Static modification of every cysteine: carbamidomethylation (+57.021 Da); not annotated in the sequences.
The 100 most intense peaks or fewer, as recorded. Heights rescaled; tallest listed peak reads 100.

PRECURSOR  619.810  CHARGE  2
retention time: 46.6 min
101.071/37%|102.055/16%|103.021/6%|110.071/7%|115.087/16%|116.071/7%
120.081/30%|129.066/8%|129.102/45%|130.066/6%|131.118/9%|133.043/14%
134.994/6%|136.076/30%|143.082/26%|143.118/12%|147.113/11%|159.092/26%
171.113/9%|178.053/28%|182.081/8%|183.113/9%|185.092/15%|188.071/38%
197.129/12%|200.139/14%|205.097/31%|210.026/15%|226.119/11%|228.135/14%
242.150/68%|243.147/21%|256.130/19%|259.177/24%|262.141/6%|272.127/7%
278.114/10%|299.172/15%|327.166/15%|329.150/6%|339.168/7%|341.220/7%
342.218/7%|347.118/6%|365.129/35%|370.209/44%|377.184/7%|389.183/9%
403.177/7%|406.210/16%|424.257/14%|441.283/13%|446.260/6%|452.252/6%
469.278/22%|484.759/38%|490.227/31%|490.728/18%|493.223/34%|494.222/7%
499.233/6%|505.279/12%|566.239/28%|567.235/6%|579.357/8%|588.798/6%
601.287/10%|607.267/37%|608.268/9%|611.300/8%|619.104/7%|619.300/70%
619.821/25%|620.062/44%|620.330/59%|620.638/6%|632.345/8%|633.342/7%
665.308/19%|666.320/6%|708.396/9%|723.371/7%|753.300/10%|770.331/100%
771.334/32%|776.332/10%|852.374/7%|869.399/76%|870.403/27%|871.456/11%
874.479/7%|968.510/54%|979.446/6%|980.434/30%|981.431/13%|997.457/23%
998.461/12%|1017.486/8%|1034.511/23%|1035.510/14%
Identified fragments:
  205.097 y1+
  365.129 y2+
  493.223 y3+
  607.267 y4+
  770.331 y5+
  869.399 y6+
  997.457 y7+
  499.233 y7++
  129.066 b2+
  242.150 b3+
  370.209 b4+
  469.278 b5+
  632.345 b6+
  874.479 b8+
  1034.511 b9+
  347.118 y2-H2O+
  753.300 y5-NH3+
  852.374 y6-NH3+
  980.434 y7-NH3+
  452.252 b5-NH3+
  1017.486 b9-NH3+
  101.071 a2+
  441.283 a5+
  143.118 internal GL-CO
  171.113 internal GL
  200.139 internal QV-CO
  228.135 internal QV
  243.147 internal NK
  278.114 internal YN
  299.172 internal GLQ
  341.220 internal LQV
  377.184 internal VYN
  403.177 internal NKC
  406.210 internal YNK
  505.279 internal VYNK
  566.239 internal YNKC
  133.043 imm(C(cam))
  136.076 imm(Y)
  159.092 imm(W)
  494.222 y3+ isotope
  608.268 y4+ isotope
  771.334 y5+ isotope
  870.403 y6+ isotope
  981.431 y7-NH3+ isotope
  998.461 y7+ isotope
  1035.510 b9+ isotope
Likeliest peptide: AGLQVYNKCW
How sure: 0.99
Modified residues: only the fixed ones | Chemical formula: C56H83N15O15S | Theoretical neutral mass: 1237.5914 Da | Explained intensity: 52% | Cleavages seen: 8 of 9 | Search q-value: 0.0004 | Precursor neutral mass: 1237.605 Da | Peptide ends: one end was not made by the enzyme

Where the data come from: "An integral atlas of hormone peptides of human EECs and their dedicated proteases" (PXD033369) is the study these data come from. Source organism: Homo sapiens. The digestion used trypsin. Recorded on Orbitrap Exploris 480.